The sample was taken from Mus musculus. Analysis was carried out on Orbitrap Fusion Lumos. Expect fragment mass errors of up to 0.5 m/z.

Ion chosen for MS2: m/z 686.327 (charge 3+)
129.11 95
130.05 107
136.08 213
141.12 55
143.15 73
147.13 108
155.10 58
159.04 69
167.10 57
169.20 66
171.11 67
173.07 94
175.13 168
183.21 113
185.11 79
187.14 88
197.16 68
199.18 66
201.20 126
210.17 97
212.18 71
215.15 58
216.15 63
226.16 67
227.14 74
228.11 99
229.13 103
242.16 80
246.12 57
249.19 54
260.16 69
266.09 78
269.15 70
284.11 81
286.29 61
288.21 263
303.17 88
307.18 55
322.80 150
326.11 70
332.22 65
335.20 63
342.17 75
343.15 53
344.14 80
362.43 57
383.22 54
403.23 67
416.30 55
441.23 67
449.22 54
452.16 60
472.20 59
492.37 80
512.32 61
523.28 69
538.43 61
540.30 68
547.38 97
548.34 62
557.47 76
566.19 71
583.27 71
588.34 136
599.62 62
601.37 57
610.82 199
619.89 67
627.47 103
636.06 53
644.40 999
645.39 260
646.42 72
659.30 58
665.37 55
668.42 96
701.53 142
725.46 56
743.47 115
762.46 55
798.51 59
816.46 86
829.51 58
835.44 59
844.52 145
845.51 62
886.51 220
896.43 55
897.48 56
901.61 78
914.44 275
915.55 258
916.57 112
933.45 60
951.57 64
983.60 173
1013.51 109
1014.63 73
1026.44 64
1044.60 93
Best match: KSS[+79.9663]TVSEDVEATVPMLQR (moderate) / KSST[+79.9663]VSEDVEATVPMLQR (very low) / KS[+79.9663]STVSEDVEATVPMLQR (very low) / KSSTVS[+79.9663]EDVEATVPMLQR (very low)
The peaks do not settle the modification site.
From protein: Volume-regulated anion channel subunit LRRC8A (Lrrc8a, Q80WG5); Protein positions: 197-214; Precursor neutral mass: 2055.959 Da
Fragment assignments under the best match: 175.13 is y1 | 303.17 is y2 | 416.30 is y3 | 547.38 is y4 | 644.40 is y5 | 322.80 is y5++ | 743.47 is y6 | 844.52 is y7 | 915.55 is y8 | 1044.60 is y9 | 216.15 is b2 | 383.22 is b3 | 583.27 is b5 | 914.44 is b8 | 1013.51 is b9 | 627.47 is y5-NH3 | 725.46 is y6-H2O | 199.18 is b2-NH3 | 143.15 is b3-H3PO4++ | 816.46 is b8-H3PO4 | 896.43 is b8-H2O | 645.39 is y5 13C | 845.51 is y7 13C | 916.57 is y8 13C | 1014.63 is b9 13C